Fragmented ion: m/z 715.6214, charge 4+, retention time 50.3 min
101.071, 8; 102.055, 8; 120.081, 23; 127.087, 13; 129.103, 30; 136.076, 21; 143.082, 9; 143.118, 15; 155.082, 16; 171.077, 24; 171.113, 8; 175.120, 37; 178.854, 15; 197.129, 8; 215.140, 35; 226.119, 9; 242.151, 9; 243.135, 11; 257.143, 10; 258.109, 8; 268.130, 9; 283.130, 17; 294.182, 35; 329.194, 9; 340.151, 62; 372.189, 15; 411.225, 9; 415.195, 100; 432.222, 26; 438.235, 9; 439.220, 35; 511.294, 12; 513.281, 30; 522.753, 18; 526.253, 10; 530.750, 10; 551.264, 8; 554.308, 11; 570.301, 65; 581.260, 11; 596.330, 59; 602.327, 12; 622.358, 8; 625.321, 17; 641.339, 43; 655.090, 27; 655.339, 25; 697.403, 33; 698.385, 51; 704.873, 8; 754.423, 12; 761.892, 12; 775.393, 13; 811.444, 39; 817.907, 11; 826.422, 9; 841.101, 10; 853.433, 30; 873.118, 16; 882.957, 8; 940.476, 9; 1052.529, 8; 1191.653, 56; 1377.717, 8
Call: ELPPDTTLLDLQ[+0.9840]NN[+0.9840]KITEIKDGDFK
Confidence: 70%
Also possible: ELPPDTTLLDLQ[+0.9840]N[+0.9840]NKITEIKDGDFK - 10%
Protein match: Decorin (DCN, A0A8C8WQU8)
Protein positions: 79-103
Precursor neutral mass: 2858.456 Da
Assigned peaks (first sequence):
101.071, 8 "unassigned"; 102.055, 8 "a1"; 120.081, 23 "F immonium"; 127.087, 13 "unassigned"; 129.103, 30 "y1-H2O"; 136.076, 21 "unassigned"; 143.082, 9 "unassigned"; 143.118, 15 "unassigned"; 155.082, 16 "unassigned"; 171.077, 24 "unassigned"; 171.113, 8 "unassigned"; 175.120, 37 "unassigned"; 178.854, 15 "unassigned"; 197.129, 8 "unassigned"; 215.140, 35 "a2"; 226.119, 9 "unassigned"; 242.151, 9 "unassigned"; 243.135, 11 "b2"; 257.143, 10 "unassigned"; 258.109, 8 "unassigned"; 268.130, 9 "unassigned"; 283.130, 17 "unassigned"; 294.182, 35 "y2"; 329.194, 9 "unassigned"; 340.151, 62 "unassigned"; 372.189, 15 "unassigned"; 411.225, 9 "unassigned"; 415.195, 100 "unassigned"; 432.222, 26 "unassigned"; 438.235, 9 "unassigned"; 439.220, 35 "unassigned"; 511.294, 12 "unassigned"; 513.281, 30 "unassigned"; 522.753, 18 "unassigned"; 526.253, 10 "unassigned"; 530.750, 10 "unassigned"; 551.264, 8 "unassigned"; 554.308, 11 "unassigned"; 570.301, 65 "unassigned"; 581.260, 11 "y5"; 596.330, 59 "unassigned"; 602.327, 12 "unassigned"; 622.358, 8 "unassigned"; 625.321, 17 "unassigned"; 641.339, 43 "unassigned"; 655.090, 27 "y23++++"; 655.339, 25 "y23++++ 13C"; 697.403, 33 "unassigned"; 698.385, 51 "unassigned"; 704.873, 8 "y12++"; 754.423, 12 "unassigned"; 761.892, 12 "y13++"; 775.393, 13 "unassigned"; 811.444, 39 "unassigned"; 817.907, 11 "y14-NH3++"; 826.422, 9 "y14++"; 841.101, 10 "unassigned"; 853.433, 30 "unassigned"; 873.118, 16 "y23+++"; 882.957, 8 "y15++"; 940.476, 9 "y16++"; 1052.529, 8 "y9"; 1191.653, 56 "unassigned"; 1377.717, 8 "unassigned"

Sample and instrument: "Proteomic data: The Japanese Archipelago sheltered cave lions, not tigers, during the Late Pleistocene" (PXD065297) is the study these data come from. Large felid subfossils from the Japanese Archipelago, long assumed to be tigers, were examined by ancient DNA, palaeoproteomics and radiocarbon dating to resolve their identity. Palaeoproteomics checked ancient bone peptides for lion- or tiger-diagnostic variants, using reference proteomes generated from bones of a modern museum lion and tiger; these runs are the modern reference specimens. Modern bone powder (20 mg) incubated in 50 mM ammonium bicarbonate at 65 °C, BCA-quantified, 20 µg digested overnight with trypsin, C18 StageTip cleanup; nanoLC C18 15 cm column, 77-min gradient, Orbitrap DDA. Recorded for this sample: organism: Panthera leo; material: bone; setting: modern museum specimen; extract: ammonium bicarbonate extraction, trypsin digestion. Digestion: trypsin. Fragmentation by HCD; spectra measured on Orbitrap Exploris 480.